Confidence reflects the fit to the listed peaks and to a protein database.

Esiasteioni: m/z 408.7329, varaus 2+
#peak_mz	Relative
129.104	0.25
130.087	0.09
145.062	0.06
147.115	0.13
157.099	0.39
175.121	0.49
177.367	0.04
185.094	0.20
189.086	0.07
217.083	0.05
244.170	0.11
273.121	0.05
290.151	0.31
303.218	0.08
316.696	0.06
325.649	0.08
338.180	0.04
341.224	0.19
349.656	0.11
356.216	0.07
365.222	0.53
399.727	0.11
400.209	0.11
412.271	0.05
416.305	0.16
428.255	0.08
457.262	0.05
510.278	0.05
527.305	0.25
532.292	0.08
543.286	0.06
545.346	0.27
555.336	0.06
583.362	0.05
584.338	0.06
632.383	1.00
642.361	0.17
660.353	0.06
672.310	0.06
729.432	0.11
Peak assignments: y1+ +R at 175.121 | y2+ +K at 303.218 | y3+ +I at 416.305 | y4+ +E at 545.346 | y5+ +S at 632.383 | y5++ at 316.696 | y6+ +P at 729.432 | y6++ at 365.222 | b2+ +SP at 185.094 | b6+ at 642.361 | y6-H2O++ at 356.216 | a2+ at 157.099 | parent-H2O++ at 399.727 | int(SE) at 217.083
Best candidate: SPSEIKR
Estimated probability: 0.99
Theoretical neutral mass: 815.4501 Da | Precursor mass error: +1.4 ppm | Bonds covered: 6 of 6 | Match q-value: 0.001 | Protein: Xaa-Pro aminopeptidase 3 (Xpnpep3, B7ZMP1) | Position in protein: 248-254 | Species: Mus musculus

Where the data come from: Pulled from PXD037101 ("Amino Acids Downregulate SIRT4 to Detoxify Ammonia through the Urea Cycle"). Taxon: Mus musculus. Experimental condition: material: liver; extract: carbamyl-lysine peptide immunoenrichment. Enzyme used for proteolysis: trypsin. Recorded with HCD fragmentation (instrument: Orbitrap Fusion Lumos).